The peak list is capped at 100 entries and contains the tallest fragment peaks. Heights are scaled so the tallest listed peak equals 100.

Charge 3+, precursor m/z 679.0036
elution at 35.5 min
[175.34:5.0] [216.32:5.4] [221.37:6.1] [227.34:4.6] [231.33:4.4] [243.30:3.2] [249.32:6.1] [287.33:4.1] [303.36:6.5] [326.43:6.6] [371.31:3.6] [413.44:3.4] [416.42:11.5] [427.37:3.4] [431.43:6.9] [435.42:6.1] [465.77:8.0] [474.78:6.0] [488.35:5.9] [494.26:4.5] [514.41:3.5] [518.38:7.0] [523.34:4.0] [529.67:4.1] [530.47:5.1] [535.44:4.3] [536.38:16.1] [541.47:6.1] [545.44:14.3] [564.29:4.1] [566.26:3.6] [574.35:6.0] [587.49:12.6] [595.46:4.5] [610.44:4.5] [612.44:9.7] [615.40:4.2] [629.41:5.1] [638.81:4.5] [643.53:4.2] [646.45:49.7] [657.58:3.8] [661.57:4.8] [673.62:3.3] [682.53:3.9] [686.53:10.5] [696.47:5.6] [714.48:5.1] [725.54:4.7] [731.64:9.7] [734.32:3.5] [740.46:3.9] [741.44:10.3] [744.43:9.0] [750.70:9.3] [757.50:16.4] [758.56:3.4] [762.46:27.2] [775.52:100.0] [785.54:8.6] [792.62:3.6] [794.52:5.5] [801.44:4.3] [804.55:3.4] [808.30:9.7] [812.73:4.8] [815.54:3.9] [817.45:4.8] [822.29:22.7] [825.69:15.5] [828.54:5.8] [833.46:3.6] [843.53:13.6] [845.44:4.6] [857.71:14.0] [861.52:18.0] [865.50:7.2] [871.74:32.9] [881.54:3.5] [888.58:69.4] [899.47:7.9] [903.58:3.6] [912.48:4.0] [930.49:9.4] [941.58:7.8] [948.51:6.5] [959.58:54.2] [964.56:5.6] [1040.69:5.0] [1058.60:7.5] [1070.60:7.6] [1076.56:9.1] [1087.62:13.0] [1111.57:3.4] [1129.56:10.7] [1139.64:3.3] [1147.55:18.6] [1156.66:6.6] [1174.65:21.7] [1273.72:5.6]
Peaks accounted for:
mz,ion
175.34,y1
249.32,b2
303.36,y2
416.42,y3
435.42,b4
474.78,b9++
536.38,b5
545.44,y4
574.35,b11++
615.40,b6-H2O
646.45,y5
686.53,b13-H2O++
741.44,y13-H2O++
744.43,b7-H2O
750.70,y13++
757.50,y6-H2O
762.46,b7
775.52,y6
843.53,b8-H2O
861.52,b8
888.58,y7
930.49,b9-H2O
941.58,y8-H2O
948.51,b9
959.58,y8
1058.60,b10-H2O
1076.56,b10
1087.62,y9
1129.56,b11-H2O
1147.55,b11
1174.65,y10
1273.72,y11
Proposed peptides:
- FTADTPEVSQAIETELQR (prob. 0.99)
PTMs: none
Precursor error: -0.8 ppm
Intensity explained: 58%
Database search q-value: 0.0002

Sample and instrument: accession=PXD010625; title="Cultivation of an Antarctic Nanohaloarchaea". Conditions of this sample: run type: fraction series; organism: Candidatus Nanohaloarchaeum antarcticus with Halorubrum lacusprofundi (enrichment co-culture); material: cells (whole cell protein extract); extract: SDS-PAGE gel slice, in-gel trypsin digest; fraction: gel slice 52-95 kDa. Proteins were digested with trypsin. Instrument used: Orbitrap Fusion Lumos. Fragment masses are of low resolution, good to about 0.5 m/z.